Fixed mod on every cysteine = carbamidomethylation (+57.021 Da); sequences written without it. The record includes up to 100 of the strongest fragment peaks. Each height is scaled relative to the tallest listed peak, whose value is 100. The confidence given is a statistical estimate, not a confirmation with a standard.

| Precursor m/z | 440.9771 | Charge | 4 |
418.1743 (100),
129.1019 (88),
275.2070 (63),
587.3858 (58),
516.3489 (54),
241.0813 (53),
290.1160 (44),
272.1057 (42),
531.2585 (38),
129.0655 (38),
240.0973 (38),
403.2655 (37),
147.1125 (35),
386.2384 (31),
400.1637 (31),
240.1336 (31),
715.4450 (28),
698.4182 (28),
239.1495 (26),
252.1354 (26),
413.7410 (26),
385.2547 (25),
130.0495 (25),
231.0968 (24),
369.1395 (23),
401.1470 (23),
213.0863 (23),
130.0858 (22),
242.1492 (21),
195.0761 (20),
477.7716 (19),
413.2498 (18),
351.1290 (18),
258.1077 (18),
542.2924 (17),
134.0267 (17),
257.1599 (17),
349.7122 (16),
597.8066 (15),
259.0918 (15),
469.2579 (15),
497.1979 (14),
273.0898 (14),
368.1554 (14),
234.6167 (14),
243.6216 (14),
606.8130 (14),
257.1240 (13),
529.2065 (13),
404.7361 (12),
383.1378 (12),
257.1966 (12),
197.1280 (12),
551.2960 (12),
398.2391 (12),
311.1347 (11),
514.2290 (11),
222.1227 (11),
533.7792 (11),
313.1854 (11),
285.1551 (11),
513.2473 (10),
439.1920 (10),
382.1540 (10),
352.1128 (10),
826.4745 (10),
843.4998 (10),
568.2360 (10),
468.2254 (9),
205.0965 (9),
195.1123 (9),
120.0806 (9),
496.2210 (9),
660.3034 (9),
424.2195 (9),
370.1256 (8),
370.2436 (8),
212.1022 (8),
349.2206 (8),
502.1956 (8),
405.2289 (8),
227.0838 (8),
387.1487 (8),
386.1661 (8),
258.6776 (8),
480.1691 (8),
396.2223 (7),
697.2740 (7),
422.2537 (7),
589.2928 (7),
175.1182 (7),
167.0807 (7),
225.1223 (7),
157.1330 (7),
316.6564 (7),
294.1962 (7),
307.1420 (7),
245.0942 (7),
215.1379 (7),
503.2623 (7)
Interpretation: CKQ(+0.98)LEEEQQALQKK (99%)
Molecular formula: C73H125N21O27S | Theoretical neutral mass: 1759.8774 Da | Error: +1.0 ppm | Explained intensity: 63% | From protein: Tropomyosin beta chain (TPM2, P07951) | Position in protein: 36-49 | Observed mass: 1759.879 Da | Order not shown by the fragments: C1-Q3
Peak assignments: 418.1743 (b3+), 129.1019 (y1-H2O+), 275.2070 (y2+), 587.3858 (y5+), 516.3489 (y4+), 241.0813 (int(EE-H2O)), 272.1057 (b2-NH3+), 531.2585 (b4+), 240.0973 (int(EQ-H2O)), 403.2655 (y3+), 147.1125 (y1+), 386.2384 (y3-NH3+), 400.1637 (b3-H2O+), 715.4450 (y6+), 698.4182 (y6-NH3+), 239.1495 (y6+++), 413.7410 (y7-NH3++), 385.2547 (y3-H2O+), 231.0968 (int(EE-CO)), 369.1395 (int(EEQ-H2O)), 401.1470 (b3-NH3+), 130.0858 (y1-NH3+), 242.1492 (int(LQ)), 477.7716 (y8-H2O++), 258.1077 (int(EQ)), 542.2924 (y9-H2O++), 257.1599 (int(QK)), 349.7122 (y6-NH3++), 259.0918 (int(EE)), 606.8130 (y10-H2O++), 257.1240 (b4-H2O++), 257.1966 (y2-H2O+), 551.2960 (y9++), 514.2290 (b4-NH3+), 313.1854 (int(QAL)), 513.2473 (b4-H2O+), 826.4745 (y7-NH3+), 843.4998 (y7+), 660.3034 (b5+), 370.2436 (int(LQK)), 387.1487 (int(EEQ)), 386.1661 (b6-H2O++), 258.6776 (y4++), 422.2537 (y7++), 294.1962 (y5++), 503.2623 (a4+)

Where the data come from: The sample derives from Homo sapiens. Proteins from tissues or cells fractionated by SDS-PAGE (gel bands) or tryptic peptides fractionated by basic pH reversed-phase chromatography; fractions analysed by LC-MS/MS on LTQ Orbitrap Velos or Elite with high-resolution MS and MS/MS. Conditions of this sample: clinical group: histologically normal; time: adult; material: gallbladder; extract: basic reversed-phase peptide fractionation; method: basic reversed-phase fractionation, LTQ Orbitrap Elite; fraction: 14. Enzyme used for proteolysis: trypsin. Method used for fragmentation: HCD.